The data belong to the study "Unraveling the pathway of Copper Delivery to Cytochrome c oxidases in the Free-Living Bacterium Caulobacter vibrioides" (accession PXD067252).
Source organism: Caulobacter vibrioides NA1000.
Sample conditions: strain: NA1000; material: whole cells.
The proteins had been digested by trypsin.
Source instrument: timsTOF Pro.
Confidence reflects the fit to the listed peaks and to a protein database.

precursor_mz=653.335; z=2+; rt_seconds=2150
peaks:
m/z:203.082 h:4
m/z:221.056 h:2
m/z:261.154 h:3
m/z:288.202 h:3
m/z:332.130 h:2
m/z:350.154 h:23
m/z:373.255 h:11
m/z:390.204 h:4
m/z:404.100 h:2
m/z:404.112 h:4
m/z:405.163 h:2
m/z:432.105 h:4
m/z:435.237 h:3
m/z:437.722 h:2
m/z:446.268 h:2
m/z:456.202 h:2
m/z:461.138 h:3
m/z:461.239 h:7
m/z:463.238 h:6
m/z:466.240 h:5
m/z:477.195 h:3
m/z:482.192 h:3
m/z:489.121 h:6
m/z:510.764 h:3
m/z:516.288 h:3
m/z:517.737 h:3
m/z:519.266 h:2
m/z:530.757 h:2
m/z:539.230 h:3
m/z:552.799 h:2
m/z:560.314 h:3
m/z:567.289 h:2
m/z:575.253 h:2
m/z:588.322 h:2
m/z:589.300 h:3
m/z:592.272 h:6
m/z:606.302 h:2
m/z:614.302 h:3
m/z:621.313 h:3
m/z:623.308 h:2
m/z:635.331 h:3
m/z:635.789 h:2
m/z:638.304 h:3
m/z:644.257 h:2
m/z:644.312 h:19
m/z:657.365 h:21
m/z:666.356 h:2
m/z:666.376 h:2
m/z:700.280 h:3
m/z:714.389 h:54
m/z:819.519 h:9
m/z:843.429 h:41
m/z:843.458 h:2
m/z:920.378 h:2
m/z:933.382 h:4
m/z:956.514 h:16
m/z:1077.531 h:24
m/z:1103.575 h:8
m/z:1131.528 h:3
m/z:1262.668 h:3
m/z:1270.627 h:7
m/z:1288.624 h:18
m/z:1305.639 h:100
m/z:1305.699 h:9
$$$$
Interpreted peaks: 203.08 -> b2, 288.20 -> y2, 350.15 -> b3, 390.20 -> FLE internal, 461.24 -> AFLE internal, 463.24 -> b4, 560.31 -> y5, 592.27 -> b5, 657.37 -> y6, 714.39 -> y7, 843.43 -> y8, 956.51 -> y9, 1103.58 -> y10, 1131.53 -> b11
Peptide call: MAFLEGPGQSIR [0.99]
Calculated mass: 1304.6547 Da
Share of listed intensity explained: 39%
Protein match: Gluconate 2-dehydrogenase (CCNA_02230, A0A0H3C9W1)
Precursor neutral mass: 1304.655 Da